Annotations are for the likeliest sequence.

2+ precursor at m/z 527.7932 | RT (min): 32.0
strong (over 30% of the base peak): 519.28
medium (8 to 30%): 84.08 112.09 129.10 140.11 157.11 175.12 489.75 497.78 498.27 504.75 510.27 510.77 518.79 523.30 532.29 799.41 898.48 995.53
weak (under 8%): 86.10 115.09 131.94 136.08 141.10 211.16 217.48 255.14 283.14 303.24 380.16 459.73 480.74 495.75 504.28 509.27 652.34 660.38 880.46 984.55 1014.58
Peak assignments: 519.28 is parent-NH3 2+, 175.12 is y1, 898.48 is y7, 84.08 is immonium K-NH3, 532.29 is b4, 518.79 is parent-H2O 2+, 799.41 is y6, 523.30 is y4, 112.09 is immonium R-NH3, 157.11 is y1-H2O, 880.46 is b7, 136.08 is immonium Y, 504.28 is internal VFEK, 652.34 is y5, 660.38 is b5
Sequence: RVFEKYGR [very high, 99%]
PTMs: none; Formula: C48H75N15O12; Monoisotopic mass: 1053.5720 Da; Explained intensity: 54%; Cleavages seen: 6 of 7; Neutral mass: 1053.572 Da; Residues whose order the peaks leave open: Y6-G7

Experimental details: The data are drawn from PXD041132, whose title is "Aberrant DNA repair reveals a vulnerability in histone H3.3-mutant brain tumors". In terms of species, the sample is from Homo sapiens. Sample details: strain: U2OS; material: cells (histone gel bands from total extract). The digest was prepared with trypsin. Tandem mass spectra were obtained on Q Exactive HF by means of HCD fragmentation.